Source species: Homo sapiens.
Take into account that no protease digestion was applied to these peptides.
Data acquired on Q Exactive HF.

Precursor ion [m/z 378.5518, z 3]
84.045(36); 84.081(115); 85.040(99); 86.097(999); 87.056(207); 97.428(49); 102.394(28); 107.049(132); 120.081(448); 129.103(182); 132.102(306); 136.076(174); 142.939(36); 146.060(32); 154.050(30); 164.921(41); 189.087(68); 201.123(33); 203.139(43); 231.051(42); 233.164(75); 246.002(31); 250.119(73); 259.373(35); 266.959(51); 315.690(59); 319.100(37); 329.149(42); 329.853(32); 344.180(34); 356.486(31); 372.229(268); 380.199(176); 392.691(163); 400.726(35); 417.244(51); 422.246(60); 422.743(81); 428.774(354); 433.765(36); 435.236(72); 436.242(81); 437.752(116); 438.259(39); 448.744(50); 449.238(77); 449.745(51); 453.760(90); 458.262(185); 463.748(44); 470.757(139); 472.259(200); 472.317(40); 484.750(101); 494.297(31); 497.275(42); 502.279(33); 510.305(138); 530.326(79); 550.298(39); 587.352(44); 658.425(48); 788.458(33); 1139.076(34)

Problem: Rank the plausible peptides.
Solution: NYIRDRLAL, 99%

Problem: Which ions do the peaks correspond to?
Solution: 86.097 immonium L/I, 87.056 a1, 132.102 y1, 136.076 immonium Y, 203.139 y2, 250.119 a2, 372.229 y6++, 428.774 y7++, 510.305 y8++, 587.352 y5

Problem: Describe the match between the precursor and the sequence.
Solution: theoretical_mz=378.5524; error=-1.5 ppm.